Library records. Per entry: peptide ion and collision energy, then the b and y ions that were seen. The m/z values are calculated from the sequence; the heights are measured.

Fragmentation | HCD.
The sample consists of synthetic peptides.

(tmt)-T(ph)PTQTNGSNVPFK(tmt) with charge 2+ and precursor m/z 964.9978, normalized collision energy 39
376.276 30.0 [y1]
411.184 21.0 [b1]
523.344 7.0 [y2]
620.397 100.0 [y3]
719.465 8.0 [y4]
737.343 2.0 [b4]
833.508 4.0 [y5]
920.540 4.0 [y6]
977.562 4.0 [y7]
1091.605 4.0 [y8]
1192.652 4.0 [y9]
1421.759 1.0 [y11]
1518.811 4.0 [y12]

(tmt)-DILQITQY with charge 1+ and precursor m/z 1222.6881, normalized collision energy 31
345.197 19.0 [b1]
458.281 32.0 [b2]
571.365 43.0 [b3]
699.424 100.0 [b4]
812.508 43.0 [b5]
913.556 22.0 [b6]
1041.614 12.0 [b7]

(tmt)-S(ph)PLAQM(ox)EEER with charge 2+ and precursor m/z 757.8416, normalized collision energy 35
175.119 33.0 [y1]
304.162 41.0 [y2]
397.169 100.0 [b1]
433.204 13.0 [y3]
559.761 2.0 [y9²⁺]
562.247 6.0 [y4]
607.305 12.0 [b3]
678.343 16.0 [b4]
806.401 8.0 [b5]
837.341 3.0 [y6]
908.378 8.0 [y7]
953.436 2.0 [b6]
1021.462 3.0 [y8]
1118.515 32.0 [y9]

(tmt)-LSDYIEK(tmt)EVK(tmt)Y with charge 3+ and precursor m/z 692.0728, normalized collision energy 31
343.254 26.0 [b1]
430.286 6.0 [b2]
539.339 18.0 [y2]
545.313 71.0 [b3]
562.858 41.0 [y5²⁺]
627.379 15.0 [y6²⁺]
638.407 35.0 [y3]
654.384 12.0 [b7²⁺]
683.921 16.0 [y7²⁺]
708.377 12.0 [b4]
718.906 36.0 [b8²⁺]
765.453 100.0 [y8²⁺]
767.450 14.0 [y4]
768.440 20.0 [b9²⁺]
821.461 10.0 [b5]
822.966 11.0 [y9²⁺]
866.482 51.0 [y10²⁺]
1253.751 3.0 [y6]

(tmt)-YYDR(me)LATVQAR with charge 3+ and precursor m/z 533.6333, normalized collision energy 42
175.119 100.0 [y1]
246.156 17.0 [y2]
374.215 26.0 [y3]
393.234 44.0 [b1]
421.224 20.0 [b4²⁺]
464.788 64.0 [y8²⁺]
473.283 28.0 [y4]
477.766 6.0 [b5²⁺]
522.301 7.0 [y9²⁺]
556.297 27.0 [b2]
563.808 55.0 [b7²⁺]
574.331 51.0 [y5]
603.833 17.0 [y10²⁺]
613.343 22.0 [b8²⁺]
645.368 78.0 [y6]
671.324 62.0 [b3]
677.372 21.0 [b9²⁺]
758.452 42.0 [y7]
1126.609 4.0 [b7]

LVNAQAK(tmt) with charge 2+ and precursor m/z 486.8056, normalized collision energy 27
213.160 36.0 [b2]
327.203 32.0 [b3]
376.276 51.0 [y1]
380.729 19.0 [y5²⁺]
398.240 19.0 [b4]
447.313 100.0 [y2]
526.298 6.0 [b5]
575.371 60.0 [y3]
646.409 34.0 [y4]
760.451 40.0 [y5]

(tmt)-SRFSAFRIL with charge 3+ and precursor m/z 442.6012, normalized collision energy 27
132.102 52.0 [y1]
237.155 100.0 [b2²⁺]
245.186 30.0 [y2]
274.681 6.0 [y4²⁺]
310.200 8.0 [y5²⁺]
310.690 14.0 [b3²⁺]
354.206 16.0 [b4²⁺]
389.724 50.0 [b5²⁺]
401.287 24.0 [y3]
463.258 44.0 [b6²⁺]
548.355 88.0 [y4]
619.393 74.0 [y5]
706.425 44.0 [y6]
853.493 18.0 [y7]

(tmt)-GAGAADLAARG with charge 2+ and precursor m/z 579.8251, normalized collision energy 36
232.140 3.0 [y2]
303.178 4.0 [y3]
358.229 9.0 [b2]
374.215 4.0 [y4]
486.287 8.0 [b4]
487.299 79.0 [y5]
542.309 14.0 [b10²⁺]
557.324 9.0 [b5]
602.326 5.0 [y6]
672.351 100.0 [b6]
673.363 27.0 [y7]
785.435 20.0 [b7]
856.473 15.0 [b8]
927.510 6.0 [b9]

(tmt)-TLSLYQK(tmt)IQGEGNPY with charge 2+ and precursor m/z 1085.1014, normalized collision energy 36
279.134 43.0 [y2]
331.218 22.0 [b1]
393.177 2.0 [y3]
444.302 18.0 [b2]
531.334 25.0 [b3]
636.262 1.0 [y6]
644.418 19.0 [b4]
646.903 31.0 [b7²⁺]
703.445 24.0 [b8²⁺]
764.321 2.0 [y7]
767.474 34.0 [b9²⁺]
795.985 16.0 [b10²⁺]
807.481 17.0 [b5]
860.506 38.0 [b11²⁺]
889.017 23.0 [b12²⁺]
935.540 14.0 [b6]
946.038 100.0 [b13²⁺]
994.565 6.0 [b14²⁺]
1234.663 7.0 [y9]
1292.798 14.0 [b7]
1362.721 4.0 [y10]
1405.882 7.0 [b8]
1525.785 4.0 [y11]
1533.940 5.0 [b9]
1590.962 1.0 [b10]
1638.869 2.0 [y12]
1725.901 2.0 [y13]
1777.026 1.0 [b12]
1838.985 1.0 [y14]
1891.069 2.0 [b13]

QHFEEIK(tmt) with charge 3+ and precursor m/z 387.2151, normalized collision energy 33
266.125 7.0 [b2]
376.276 100.0 [y1]
413.193 4.0 [b3]
489.360 11.0 [y2]
542.236 3.0 [b4]
618.402 1.0 [y3]
671.278 4.0 [b5]